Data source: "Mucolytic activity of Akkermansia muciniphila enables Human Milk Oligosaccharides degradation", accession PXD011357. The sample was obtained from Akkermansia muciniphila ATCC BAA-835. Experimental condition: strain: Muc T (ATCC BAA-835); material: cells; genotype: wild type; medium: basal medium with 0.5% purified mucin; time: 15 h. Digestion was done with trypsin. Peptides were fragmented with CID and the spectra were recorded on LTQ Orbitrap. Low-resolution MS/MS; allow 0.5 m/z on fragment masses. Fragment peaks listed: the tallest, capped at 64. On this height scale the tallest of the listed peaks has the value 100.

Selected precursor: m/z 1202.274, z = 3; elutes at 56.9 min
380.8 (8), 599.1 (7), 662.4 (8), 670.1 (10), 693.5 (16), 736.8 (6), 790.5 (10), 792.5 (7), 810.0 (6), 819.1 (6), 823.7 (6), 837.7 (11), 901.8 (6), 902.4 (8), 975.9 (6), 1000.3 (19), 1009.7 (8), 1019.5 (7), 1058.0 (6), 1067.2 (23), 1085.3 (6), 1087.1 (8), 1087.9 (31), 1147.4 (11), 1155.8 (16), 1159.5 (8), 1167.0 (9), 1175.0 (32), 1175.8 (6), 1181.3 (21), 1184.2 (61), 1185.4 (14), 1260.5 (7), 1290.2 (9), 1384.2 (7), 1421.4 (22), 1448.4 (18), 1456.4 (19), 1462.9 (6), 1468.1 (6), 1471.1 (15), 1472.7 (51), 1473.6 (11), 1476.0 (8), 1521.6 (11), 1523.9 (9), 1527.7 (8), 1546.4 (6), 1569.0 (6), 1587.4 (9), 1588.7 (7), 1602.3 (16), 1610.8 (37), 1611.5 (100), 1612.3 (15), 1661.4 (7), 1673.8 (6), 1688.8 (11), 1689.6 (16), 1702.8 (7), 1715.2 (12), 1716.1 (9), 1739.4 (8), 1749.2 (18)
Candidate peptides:
- QVGVPAIVVYM[+15.9949]NKC[+57.0215]DLVDDPDLLELVEM[+15.9949]EIR (prob. 0.50)
- QVGVPAIVVYM[+15.9949]NKC[+57.0215]DLVDDPDLIELVEM[+15.9949]EIR (prob. 0.50)
Observed mass: 3603.800 Da
What each peak is, taking the likeliest candidate: y27^2 = 1611.5, y12 = 1472.7, b19^2 = 1067.2, y23^2 = 1421.4, y27-18^2 = 1602.3, y29^2 = 1689.6, y5 = 693.5, y24^2 = 1471.1, b27^2 = 1521.6, y12+i = 1473.6, y9 = 1147.4, y21^2 = 1290.2, b18^2 = 1009.7, y25^2 = 1527.7, b16^2 = 902.4, y30^2 = 1739.4, y19^2 = 1159.5, y14 = 1702.8, y6 = 792.5, y10 = 1260.5, b19-18^2 = 1058.0, b15-17 = 1673.8, y15^2 = 901.8, y12^2 = 736.8